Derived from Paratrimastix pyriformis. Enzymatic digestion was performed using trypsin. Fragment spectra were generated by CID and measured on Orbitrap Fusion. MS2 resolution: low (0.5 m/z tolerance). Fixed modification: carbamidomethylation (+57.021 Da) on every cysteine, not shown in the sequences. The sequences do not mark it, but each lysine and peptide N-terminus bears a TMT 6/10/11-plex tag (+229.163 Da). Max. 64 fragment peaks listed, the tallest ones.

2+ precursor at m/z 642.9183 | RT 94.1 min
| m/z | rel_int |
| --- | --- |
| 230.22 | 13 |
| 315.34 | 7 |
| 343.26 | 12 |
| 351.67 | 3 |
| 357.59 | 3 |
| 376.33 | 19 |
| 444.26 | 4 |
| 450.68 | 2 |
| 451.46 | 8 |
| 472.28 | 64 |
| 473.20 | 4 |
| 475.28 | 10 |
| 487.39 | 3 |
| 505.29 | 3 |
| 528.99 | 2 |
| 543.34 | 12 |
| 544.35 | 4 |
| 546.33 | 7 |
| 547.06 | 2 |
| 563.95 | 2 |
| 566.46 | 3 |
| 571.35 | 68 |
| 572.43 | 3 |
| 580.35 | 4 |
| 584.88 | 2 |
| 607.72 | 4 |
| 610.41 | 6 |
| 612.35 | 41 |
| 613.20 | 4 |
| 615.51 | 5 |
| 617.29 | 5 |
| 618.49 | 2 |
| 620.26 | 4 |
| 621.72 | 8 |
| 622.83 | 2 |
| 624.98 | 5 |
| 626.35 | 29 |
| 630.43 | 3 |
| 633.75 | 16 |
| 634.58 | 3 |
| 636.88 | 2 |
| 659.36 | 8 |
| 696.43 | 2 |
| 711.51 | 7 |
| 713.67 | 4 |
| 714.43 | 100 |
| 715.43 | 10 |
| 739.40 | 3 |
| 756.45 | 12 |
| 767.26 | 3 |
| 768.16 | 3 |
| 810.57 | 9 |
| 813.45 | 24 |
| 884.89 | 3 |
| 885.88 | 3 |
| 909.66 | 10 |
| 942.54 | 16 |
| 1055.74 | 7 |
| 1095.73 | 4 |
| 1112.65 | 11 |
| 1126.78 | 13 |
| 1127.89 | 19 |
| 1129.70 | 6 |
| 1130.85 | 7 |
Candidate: LEVPAAVK (99%)
Mods: only the fixed ones
Calculated mass: 1283.8219 Da
Backbone bonds with an ion: 6 of 7
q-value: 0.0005
Neutral mass: 1283.822 Da
Residues the ladder does not order: P4-A5
Marked peaks: 714.43 is y_5, 571.35 is b_3, 472.28 is b_2, 813.45 is y_6, 376.33 is y_1, 633.75 is p-H2O^2+, 942.54 is y_7, 343.26 is b_1, 543.34 is a_3, 475.28 is y_2, 909.66 is b_7, 715.43 is y_5 M+1, 810.57 is b_6, 315.34 is a_1, 546.33 is y_3, 473.20 is b_2 M+1, 444.26 is a_2, 739.40 is b_5, 572.43 is b_3 M+1, 696.43 is y_5-H2O